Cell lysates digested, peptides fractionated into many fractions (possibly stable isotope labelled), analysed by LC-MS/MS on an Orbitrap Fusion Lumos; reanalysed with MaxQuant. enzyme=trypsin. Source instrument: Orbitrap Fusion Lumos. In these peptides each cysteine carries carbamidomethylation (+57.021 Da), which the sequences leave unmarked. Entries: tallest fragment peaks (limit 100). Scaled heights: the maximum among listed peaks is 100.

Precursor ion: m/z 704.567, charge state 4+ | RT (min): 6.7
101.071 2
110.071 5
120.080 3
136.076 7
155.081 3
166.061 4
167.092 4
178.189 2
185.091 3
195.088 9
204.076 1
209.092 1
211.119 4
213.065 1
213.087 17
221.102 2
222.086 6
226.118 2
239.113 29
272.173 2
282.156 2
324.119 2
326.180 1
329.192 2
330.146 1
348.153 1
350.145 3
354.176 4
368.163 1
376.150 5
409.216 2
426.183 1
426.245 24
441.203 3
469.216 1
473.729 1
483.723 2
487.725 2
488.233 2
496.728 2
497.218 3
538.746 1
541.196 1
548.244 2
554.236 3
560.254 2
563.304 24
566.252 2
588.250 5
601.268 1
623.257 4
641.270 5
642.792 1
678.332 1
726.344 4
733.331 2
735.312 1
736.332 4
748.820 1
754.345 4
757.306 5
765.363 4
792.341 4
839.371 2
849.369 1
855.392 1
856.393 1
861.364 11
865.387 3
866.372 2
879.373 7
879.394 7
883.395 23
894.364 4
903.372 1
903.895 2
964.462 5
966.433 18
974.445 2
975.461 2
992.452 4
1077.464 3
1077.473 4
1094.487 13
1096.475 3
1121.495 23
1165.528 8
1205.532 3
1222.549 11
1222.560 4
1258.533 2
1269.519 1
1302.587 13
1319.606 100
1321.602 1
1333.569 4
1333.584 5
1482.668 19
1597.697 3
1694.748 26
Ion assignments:
m/z 272.173: y2
m/z 329.192: y3
m/z 426.245: y4
m/z 563.304: y5
m/z 282.156: y5++
m/z 678.332: y6
m/z 765.363: y7
m/z 966.433: y9
m/z 483.723: y9++
m/z 1094.487: y10
m/z 1165.528: y11
m/z 1222.560: y12
m/z 1319.606: y13
m/z 1482.668: y14
m/z 1597.697: y15
m/z 1694.748: y16
m/z 239.113: b2
m/z 588.250: b5
m/z 735.312: b6
m/z 368.163: b6++
m/z 792.341: b7
m/z 879.373: b8
m/z 992.452: b9
m/z 496.728: b9++
m/z 1121.495: b10
m/z 1333.584: b12
m/z 748.820: b13++
m/z 409.216: y4-NH3
m/z 1077.473: y10-NH3
m/z 538.746: y10-H2O++
m/z 1205.532: y12-NH3
m/z 1302.587: y13-NH3
m/z 733.331: y14-NH3++
m/z 839.371: y16-NH3++
m/z 903.895: y17-NH3++
m/z 221.102: b2-H2O
m/z 861.364: b8-H2O
m/z 974.445: b9-H2O
m/z 487.725: b9-H2O++
m/z 211.119: a2
m/z 560.254: a5
m/z 964.462: a9
m/z 155.081: int(PG)
m/z 185.091: int(PD-CO)
m/z 213.087: int(PD)
m/z 226.118: int(PGA)
m/z 350.145: int(HPD)
m/z 354.176: int(PGAQ)
m/z 376.150: int(PDY)
m/z 554.236: int(PDHFG)
m/z 641.270: int(PDHFGS)
m/z 101.071: Q immonium
m/z 110.071: H immonium
m/z 120.080: F immonium
m/z 136.076: Y immonium
Likeliest peptide: THPDHFGSLEPDYPGAQSNSDHPGPR
Probability correct: 99%
Modifications: none
Matched intensity: 75%
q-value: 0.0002
Neutral mass: 2814.239 Da
Stretches of unproven order: T1-H2, P3-H5, S18-N19, P25-R26